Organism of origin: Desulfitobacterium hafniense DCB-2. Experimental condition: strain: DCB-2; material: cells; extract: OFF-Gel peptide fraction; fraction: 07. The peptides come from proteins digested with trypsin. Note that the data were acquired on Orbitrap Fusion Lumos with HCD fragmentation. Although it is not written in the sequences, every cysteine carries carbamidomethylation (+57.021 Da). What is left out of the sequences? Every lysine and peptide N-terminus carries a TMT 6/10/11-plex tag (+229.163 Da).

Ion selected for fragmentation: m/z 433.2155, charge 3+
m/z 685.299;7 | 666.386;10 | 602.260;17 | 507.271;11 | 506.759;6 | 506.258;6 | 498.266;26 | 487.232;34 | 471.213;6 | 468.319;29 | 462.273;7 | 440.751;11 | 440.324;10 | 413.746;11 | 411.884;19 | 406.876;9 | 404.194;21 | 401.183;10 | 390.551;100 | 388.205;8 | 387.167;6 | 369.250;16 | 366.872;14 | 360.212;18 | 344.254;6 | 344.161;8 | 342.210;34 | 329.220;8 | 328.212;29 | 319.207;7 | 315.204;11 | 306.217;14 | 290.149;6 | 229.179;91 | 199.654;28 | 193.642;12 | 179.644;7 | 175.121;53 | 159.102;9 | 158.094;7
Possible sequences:
1. RVM[Oxidation]DM[Oxidation]NDR (prob. 98%)
PTMs: oxidation on M3 and oxidation on M5
Error: +9.9 ppm
Observed mass: 1296.625 Da
Fragment assignments: 175.12 -> y1, 290.15 -> y2, 404.19 -> y3, 193.64 -> b1++, 158.09 -> y1-NH3, 387.17 -> y3-NH3, 468.32 -> b2-NH3